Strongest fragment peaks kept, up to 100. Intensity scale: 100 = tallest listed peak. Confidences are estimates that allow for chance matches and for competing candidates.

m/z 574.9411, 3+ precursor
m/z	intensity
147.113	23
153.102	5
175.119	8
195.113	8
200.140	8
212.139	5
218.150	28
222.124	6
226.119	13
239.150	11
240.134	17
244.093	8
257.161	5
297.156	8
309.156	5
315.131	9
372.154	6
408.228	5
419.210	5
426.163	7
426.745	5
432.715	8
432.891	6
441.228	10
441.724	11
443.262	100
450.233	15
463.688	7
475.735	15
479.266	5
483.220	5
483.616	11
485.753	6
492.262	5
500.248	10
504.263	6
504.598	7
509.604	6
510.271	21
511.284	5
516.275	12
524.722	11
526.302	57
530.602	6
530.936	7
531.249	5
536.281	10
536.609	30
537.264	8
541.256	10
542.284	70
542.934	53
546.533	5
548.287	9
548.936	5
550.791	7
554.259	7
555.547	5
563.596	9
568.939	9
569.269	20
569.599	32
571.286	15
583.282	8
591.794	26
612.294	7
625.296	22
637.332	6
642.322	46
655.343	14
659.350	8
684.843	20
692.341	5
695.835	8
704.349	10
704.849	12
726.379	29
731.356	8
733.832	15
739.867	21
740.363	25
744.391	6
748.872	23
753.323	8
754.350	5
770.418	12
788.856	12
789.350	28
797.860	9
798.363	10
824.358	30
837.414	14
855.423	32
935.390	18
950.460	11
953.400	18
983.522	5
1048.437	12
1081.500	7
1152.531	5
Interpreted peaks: 147.113 -> y1; 200.140 -> y2-H2O; 218.150 -> y2; 226.119 -> int PQ; 239.150 -> b2-H2O; 240.134 -> b2-NH3; 244.093 -> int NE; 257.161 -> b2; 297.156 -> int PQA; 315.131 -> int NEA; 372.154 -> int QNE; 441.228 -> b8-H2O^2; 441.724 -> b8-NH3^2; 443.262 -> y4; 450.233 -> b8^2; 483.220 -> b4-NH3; 485.753 -> b9^2; 492.262 -> y9-H3PO4^2; 500.248 -> b4; 526.302 -> y5-H3PO4; 541.256 -> y9^2; 542.284 -> precursor-H3PO4^3; 554.259 -> b5-NH3; 568.939 -> precursor-H2O^3; 569.269 -> precursor-NH3^3; 569.599 -> precursor-NH3^3 iso1; 571.286 -> b5; 591.794 -> b11-H3PO4^2; 612.294 -> y11^2; 625.296 -> b6-NH3; 642.322 -> b6; 655.343 -> y6-H3PO4; 684.843 -> y13-H3PO4^2; 704.349 -> b13-H3PO4^2; 704.849 -> b13-H3PO4^2 iso1; 726.379 -> y7-H3PO4; 733.832 -> y13^2; 739.867 -> b14-H3PO4^2; 740.363 -> b14-H3PO4^2 iso1; 748.872 -> y14-H3PO4^2; 753.323 -> y6; 770.418 -> b7; 788.856 -> b14^2; 789.350 -> y14-NH3^2; 797.860 -> y14^2; 798.363 -> y14^2 iso1; 824.358 -> y7; 855.423 -> y8-H3PO4; 935.390 -> y8-H2O; 953.400 -> y8; 983.522 -> y9-H3PO4; 1081.500 -> y9; 1152.531 -> y10
Best hit: KQNEAAKEAET[Phospho]PQAK
Confidence: almost certain
Modified residues: phosphorylation on T11; Formula: C68H116N21O29P; Precursor error: +1.7 ppm; Backbone bonds with an ion: 11 of 14

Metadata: The study's record names Saccharomyces cerevisiae and Homo sapiens. The sample: extract: phosphopeptides (Fe(III)-IMAC enrichment). Instrument used: Orbitrap Fusion Lumos.